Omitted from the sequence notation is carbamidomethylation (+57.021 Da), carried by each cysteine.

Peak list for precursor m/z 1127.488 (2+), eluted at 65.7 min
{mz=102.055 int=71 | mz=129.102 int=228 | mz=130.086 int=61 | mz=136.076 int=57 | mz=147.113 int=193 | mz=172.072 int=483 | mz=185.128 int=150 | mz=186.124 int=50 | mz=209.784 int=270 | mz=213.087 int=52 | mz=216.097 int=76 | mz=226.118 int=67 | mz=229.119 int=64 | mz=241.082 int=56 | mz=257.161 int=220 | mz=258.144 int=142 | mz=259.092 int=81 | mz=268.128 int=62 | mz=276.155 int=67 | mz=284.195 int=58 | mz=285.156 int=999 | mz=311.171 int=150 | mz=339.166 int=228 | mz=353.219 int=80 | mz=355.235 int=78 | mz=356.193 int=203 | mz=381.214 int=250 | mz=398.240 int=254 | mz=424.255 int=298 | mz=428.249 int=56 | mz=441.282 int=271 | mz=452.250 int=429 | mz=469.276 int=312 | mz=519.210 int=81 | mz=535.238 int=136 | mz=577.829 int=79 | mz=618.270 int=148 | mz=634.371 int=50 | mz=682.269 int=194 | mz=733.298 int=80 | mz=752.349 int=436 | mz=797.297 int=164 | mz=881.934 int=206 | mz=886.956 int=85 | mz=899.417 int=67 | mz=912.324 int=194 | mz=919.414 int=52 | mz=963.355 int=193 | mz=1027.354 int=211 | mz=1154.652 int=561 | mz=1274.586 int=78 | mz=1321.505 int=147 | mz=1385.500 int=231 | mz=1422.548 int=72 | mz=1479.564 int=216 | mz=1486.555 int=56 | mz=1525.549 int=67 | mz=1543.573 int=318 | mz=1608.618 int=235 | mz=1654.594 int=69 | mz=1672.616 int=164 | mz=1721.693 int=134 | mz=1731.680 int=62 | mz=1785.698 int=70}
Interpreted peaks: y1 = 147.113; y2 = 276.155; y5 = 535.238; y6 = 682.269; y7 = 797.297; y8 = 912.324; y9 = 1027.354; y13 = 1385.500; y14 = 1486.555; y15 = 1543.573; y16 = 1672.616; y17 = 1785.698; b2 = 172.072; b3 = 285.156; b4 = 398.240; b5 = 469.276; y1-H2O = 129.102; y1-NH3 = 130.086; y2-H2O = 258.144; y6-CH4SO = 618.270; y7-CH4SO = 733.298; y9-CH4SO = 963.355; y13-CH4SO = 1321.505; y14-CH4SO = 1422.548; y15-CH4SO = 1479.564; y15-H2O = 1525.549; y16-CH4SO = 1608.618; y16-H2O = 1654.594; y17-CH4SO = 1721.693; b3-NH3 = 268.128; b4-NH3 = 381.214; b5-NH3 = 452.250; a3 = 257.161; a5 = 441.282; LA internal = 185.128; GTG internal = 216.097; GIL internal = 284.195; GILA internal = 355.235; immonium E = 102.055
Putative IDs:
1. NGILAIEGTGSDVDDDM(+15.99)SGDEK: 99%
Calculated monoisotopic mass: 2252.9591 Da
Cleavages seen: 15 of 21
Source protein: Ubiquitin carboxyl-terminal hydrolase 9X (USP9X, Q93008)
Neutral mass: 2252.961 Da

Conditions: Species of origin: Homo sapiens. The sample: material: T lymphocyte nuclei; extract: TiO2 phosphopeptide enrichment; silac mix: resting vs IL-2 stimulated 5 min. Proteins were subjected to digestion with trypsin. For these spectra the fragmentation method was HCD.